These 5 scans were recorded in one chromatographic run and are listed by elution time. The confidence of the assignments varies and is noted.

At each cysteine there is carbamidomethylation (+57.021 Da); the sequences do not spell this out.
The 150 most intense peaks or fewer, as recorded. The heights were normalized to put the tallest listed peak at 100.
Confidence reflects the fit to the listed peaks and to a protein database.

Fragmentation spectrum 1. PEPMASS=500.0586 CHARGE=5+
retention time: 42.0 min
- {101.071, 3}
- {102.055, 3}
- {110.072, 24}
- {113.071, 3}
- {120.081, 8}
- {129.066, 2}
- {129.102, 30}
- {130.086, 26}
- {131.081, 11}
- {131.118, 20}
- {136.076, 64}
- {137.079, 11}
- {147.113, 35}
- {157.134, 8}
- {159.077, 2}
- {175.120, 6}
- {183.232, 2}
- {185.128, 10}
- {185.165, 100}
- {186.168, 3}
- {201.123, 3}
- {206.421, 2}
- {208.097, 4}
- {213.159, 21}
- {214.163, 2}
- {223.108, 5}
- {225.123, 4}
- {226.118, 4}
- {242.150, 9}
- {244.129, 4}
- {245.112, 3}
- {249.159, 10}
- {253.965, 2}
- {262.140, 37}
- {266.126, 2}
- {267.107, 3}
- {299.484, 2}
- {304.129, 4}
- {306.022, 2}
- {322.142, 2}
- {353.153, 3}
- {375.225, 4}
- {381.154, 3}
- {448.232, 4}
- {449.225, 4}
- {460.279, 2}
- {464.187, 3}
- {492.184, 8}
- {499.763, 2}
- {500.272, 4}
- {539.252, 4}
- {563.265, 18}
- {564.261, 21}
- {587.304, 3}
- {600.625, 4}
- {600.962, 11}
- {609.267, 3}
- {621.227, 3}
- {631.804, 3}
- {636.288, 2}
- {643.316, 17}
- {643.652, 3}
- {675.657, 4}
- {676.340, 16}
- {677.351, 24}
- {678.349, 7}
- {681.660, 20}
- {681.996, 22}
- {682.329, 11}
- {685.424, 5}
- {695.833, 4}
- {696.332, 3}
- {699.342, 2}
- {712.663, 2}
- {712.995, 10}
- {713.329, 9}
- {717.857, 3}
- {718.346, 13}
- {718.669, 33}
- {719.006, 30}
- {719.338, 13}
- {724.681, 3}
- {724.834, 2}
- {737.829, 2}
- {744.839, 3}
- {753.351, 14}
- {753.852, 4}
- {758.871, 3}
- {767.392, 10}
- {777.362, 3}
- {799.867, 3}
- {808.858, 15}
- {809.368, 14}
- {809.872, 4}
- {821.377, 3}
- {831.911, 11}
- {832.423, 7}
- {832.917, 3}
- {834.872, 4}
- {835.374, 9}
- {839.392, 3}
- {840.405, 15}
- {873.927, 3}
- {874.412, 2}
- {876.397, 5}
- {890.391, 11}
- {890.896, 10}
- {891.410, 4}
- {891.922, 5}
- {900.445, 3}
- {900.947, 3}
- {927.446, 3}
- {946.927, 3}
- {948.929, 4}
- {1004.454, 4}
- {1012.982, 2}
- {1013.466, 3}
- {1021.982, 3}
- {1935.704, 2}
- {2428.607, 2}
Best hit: IVLQN[Deamidated]GAHEVFNHREVNYIDK (prob. 90%)
Assignments: 101.071 -> imm Q | 102.055 -> imm E | 110.072 -> imm H | 120.081 -> imm F | 129.066 -> internal GA | 129.102 -> y1-H2O | 130.086 -> y1-NH3 | 136.076 -> imm Y | 137.079 -> imm Y M+1 | 147.113 -> y1 | 185.165 -> a2 | 186.168 -> a2 M+1 | 213.159 -> b2 | 214.163 -> b2 M+1 | 242.150 -> internal LQ | 244.129 -> y2-H2O | 245.112 -> y2-NH3 | 262.140 -> y2 | 266.126 -> internal GAH | 267.107 -> internal HE | 375.225 -> y3 | 381.154 -> internal N[Deamidated]GAH | 587.304 -> y9 2+ | 600.625 -> y14 3+ | 643.316 -> y16 3+ | 643.652 -> y16 3+ M+1 | 681.660 -> y17 3+ | 681.996 -> y17 3+ M+1 | 682.329 -> y17 3+ M+2 | 717.857 -> y11 2+ | 758.871 -> y12-NH3 2+ | 767.392 -> y12 2+ | 831.911 -> y13 2+ | 891.922 -> y14-NH3 2+ | 900.445 -> y14 2+ | 900.947 -> y14 2+ M+1 | 927.446 -> y15-NH3 2+ | 1012.982 -> y17-H2O 2+ | 1013.466 -> y17-NH3 2+ | 1021.982 -> y17 2+

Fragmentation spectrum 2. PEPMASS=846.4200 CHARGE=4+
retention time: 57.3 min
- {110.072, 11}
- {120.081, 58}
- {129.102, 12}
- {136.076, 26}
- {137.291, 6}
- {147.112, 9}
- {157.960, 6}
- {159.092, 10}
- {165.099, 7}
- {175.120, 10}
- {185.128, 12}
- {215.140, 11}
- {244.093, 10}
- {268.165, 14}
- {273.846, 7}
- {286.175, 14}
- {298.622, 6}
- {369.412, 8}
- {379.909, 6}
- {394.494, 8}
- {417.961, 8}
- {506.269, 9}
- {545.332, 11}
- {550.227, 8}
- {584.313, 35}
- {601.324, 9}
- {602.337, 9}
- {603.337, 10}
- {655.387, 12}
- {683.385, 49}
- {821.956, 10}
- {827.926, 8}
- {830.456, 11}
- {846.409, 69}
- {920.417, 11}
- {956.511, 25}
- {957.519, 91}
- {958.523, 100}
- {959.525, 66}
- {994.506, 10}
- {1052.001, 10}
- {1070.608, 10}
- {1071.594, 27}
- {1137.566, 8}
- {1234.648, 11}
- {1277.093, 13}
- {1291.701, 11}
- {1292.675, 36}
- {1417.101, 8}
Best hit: REALNVFGNDYDTEDGTGVRDYIHVVDLAK selected as M+1 (prob. 55%); else REALNVFGN[Deamidated]DYDTEDGTGVRDYIHVVDLAK (prob. 30%)
Either deamidation, or the instrument picked a heavier isotope.
Assignments for the first candidate: 110.072 -> imm H | 120.081 -> imm F | 129.102 -> y1-H2O | 136.076 -> imm Y | 147.112 -> y1 | 545.332 -> y5 | 584.313 -> b5 | 655.387 -> a6 | 683.385 -> b6 | 821.956 -> y15 2+ | 830.456 -> b7 | 994.506 -> y18 2+ | 1052.001 -> y19 2+

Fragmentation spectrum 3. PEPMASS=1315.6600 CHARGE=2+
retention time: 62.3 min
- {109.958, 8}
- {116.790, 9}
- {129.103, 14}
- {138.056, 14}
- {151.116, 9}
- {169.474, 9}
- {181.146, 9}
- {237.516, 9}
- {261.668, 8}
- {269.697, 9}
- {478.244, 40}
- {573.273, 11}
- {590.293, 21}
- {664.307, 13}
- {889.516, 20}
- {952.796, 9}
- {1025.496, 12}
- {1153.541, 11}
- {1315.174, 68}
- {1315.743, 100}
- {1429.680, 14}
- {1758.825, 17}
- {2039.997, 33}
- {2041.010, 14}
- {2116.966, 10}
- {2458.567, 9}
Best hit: KQFGEPLASNQYLQFTLADMATR selected as M+1 (prob. 60%); else something unlisted (prob. 40%)
Assignments: 478.244 -> y4 | 573.273 -> b5-NH3 | 590.293 -> b5 | 664.307 -> y6 | 1025.496 -> y9 | 1153.541 -> y10 | 1429.680 -> y12 | 1758.825 -> y15 | 2039.997 -> y18 | 2041.010 -> y18 M+1

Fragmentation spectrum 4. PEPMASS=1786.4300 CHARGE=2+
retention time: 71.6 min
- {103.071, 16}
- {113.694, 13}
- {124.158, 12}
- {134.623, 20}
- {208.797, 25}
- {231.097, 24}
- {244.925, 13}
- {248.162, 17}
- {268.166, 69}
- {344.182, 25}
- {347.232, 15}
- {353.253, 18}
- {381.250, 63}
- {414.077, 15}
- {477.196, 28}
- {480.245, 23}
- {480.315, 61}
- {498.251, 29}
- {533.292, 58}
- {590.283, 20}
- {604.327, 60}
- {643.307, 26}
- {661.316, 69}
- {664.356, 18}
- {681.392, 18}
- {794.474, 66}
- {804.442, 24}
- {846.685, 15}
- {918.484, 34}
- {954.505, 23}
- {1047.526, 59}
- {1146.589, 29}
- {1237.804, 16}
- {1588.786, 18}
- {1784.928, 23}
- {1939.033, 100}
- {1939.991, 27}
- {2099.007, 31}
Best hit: TELATYPGIIVSNICPGPVQSNIVENSLAGEVTK selected as M+1 (prob. 80%); else TELATYPGIIVSN[Deamidated]ICPGPVQSNIVENSLAGEVTK (prob. 5%); else something unlisted (prob. 15%)
Either deamidation, or the instrument picked a heavier isotope.
Assignments for the first candidate: 231.097 -> b2 | 248.162 -> y2 | 268.166 -> internal PGI | 344.182 -> b3 | 347.232 -> y3 | 381.250 -> internal PGII | 480.315 -> internal PGIIV | 498.251 -> b5-H2O | 533.292 -> y5 | 604.327 -> y6 | 661.316 -> b6-H2O | 804.442 -> y8 | 918.484 -> y9 | 1047.526 -> y10 | 1146.589 -> y11 | 1588.786 -> y15 | 1939.033 -> y19 | 2099.007 -> y20

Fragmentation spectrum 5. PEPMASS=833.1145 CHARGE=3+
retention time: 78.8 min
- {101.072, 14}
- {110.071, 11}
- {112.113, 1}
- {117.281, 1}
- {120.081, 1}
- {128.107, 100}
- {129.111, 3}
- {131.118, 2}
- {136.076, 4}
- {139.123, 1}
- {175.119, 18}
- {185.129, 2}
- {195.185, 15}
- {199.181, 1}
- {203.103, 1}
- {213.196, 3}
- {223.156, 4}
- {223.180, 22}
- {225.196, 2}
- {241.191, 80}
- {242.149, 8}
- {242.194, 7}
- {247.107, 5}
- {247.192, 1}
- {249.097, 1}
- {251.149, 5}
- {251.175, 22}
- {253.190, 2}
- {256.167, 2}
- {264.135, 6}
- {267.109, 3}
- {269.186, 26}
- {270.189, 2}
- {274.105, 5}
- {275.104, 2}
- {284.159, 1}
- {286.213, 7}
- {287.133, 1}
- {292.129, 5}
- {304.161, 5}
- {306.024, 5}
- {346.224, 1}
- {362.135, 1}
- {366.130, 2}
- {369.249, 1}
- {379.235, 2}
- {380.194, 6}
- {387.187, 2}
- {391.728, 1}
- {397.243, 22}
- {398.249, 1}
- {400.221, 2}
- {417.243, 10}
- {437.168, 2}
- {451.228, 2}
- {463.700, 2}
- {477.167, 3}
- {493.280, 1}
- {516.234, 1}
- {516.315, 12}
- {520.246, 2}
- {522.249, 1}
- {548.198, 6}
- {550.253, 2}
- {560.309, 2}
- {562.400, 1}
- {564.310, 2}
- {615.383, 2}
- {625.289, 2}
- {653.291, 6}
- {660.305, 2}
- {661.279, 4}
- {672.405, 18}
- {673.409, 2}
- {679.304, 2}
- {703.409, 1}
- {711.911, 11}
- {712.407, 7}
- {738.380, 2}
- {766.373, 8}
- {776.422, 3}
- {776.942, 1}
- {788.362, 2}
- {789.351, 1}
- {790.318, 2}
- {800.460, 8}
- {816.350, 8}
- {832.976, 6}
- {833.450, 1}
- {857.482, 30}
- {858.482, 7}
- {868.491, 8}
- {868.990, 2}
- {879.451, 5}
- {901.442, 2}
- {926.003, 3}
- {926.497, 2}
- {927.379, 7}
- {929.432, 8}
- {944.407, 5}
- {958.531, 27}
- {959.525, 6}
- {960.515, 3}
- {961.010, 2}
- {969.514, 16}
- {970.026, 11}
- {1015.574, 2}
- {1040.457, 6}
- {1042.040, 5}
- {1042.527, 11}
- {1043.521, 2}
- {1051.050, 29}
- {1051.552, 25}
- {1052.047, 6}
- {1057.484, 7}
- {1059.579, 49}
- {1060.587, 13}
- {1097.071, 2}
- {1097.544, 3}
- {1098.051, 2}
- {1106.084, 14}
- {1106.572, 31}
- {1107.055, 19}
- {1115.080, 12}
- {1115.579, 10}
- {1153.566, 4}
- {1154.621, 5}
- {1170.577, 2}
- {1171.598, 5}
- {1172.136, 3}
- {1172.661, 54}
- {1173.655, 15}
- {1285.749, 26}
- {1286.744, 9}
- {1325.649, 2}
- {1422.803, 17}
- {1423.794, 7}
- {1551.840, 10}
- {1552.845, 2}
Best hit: [Acetyl]-LLQYSDALEHLLTTGQGVVLER (prob. 75%); else something unlisted (prob. 25%)
Assignments: 101.072 -> imm Q | 110.071 -> imm H | 128.107 -> a1 | 129.111 -> a1 M+1 | 136.076 -> imm Y | 175.119 -> y1 | 185.129 -> internal AL | 203.103 -> internal TT | 223.156 -> internal HL-CO | 241.191 -> a2 | 242.149 -> internal LQ | 242.194 -> a2 M+1 | 249.097 -> internal EH-H2O | 251.149 -> internal HL | 251.175 -> b2-H2O | 256.167 -> internal GVV | 264.135 -> internal QY-CO | 267.109 -> internal EH | 269.186 -> b2 | 270.189 -> b2 M+1 | 274.105 -> internal SDA | 287.133 -> y2-NH3 | 292.129 -> internal QY | 304.161 -> y2 | 366.130 -> internal YSD | 369.249 -> a3 | 379.235 -> b3-H2O | 380.194 -> internal LEH | 387.187 -> internal SDAL | 391.728 -> y7-H2O 2+ | 397.243 -> b3 | 398.249 -> b3 M+1 | 400.221 -> y3-NH3 | 417.243 -> y3 | 437.168 -> internal YSDA | 451.228 -> internal ALEH | 493.280 -> internal LEHL | 516.315 -> y4 | 560.309 -> b4 | 615.383 -> y5 | 672.405 -> y6 | 673.409 -> y6 M+1 | 711.911 -> y13 2+ | 712.407 -> y13 2+ M+1 | 776.422 -> y14 2+ | 800.460 -> y7 | 857.482 -> y8 | 858.482 -> y8 M+1 | 868.491 -> y16 2+ | 868.990 -> y16 2+ M+1 | 926.003 -> y17 2+ | 926.497 -> y17 2+ M+1 | 958.531 -> y9 | 959.525 -> y9 M+1 | 960.515 -> y18-H2O 2+ | 961.010 -> y18-H2O 2+ M+1 | 969.514 -> y18 2+ | 1042.040 -> y19-H2O 2+ | 1042.527 -> y19-NH3 2+ | 1051.050 -> y19 2+ | 1051.552 -> y19 2+ M+1 | 1052.047 -> y19 2+ M+2 | 1059.579 -> y10 | 1060.587 -> y10 M+1 | 1106.084 -> y20-H2O 2+ | 1106.572 -> y20-NH3 2+ | 1115.080 -> y20 2+ | 1115.579 -> y20 2+ M+1 | 1172.661 -> y11 | 1173.655 -> y11 M+1 | 1285.749 -> y12 | 1286.744 -> y12 M+1 | 1422.803 -> y13 | 1423.794 -> y13 M+1 | 1551.840 -> y14 | 1552.845 -> y14 M+1

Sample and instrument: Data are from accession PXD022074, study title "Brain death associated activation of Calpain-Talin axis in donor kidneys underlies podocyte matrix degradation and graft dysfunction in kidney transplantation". Sample from Homo sapiens. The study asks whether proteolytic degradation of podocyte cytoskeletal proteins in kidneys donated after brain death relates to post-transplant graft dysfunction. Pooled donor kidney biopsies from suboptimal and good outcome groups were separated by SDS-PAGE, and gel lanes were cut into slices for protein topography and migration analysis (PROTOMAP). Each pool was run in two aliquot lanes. Sample conditions: run type: fraction series; material: kidney cortex biopsy, pooled; fraction: gel slice 16. enzyme=trypsin. Mass spectrometer: Q Exactive HF.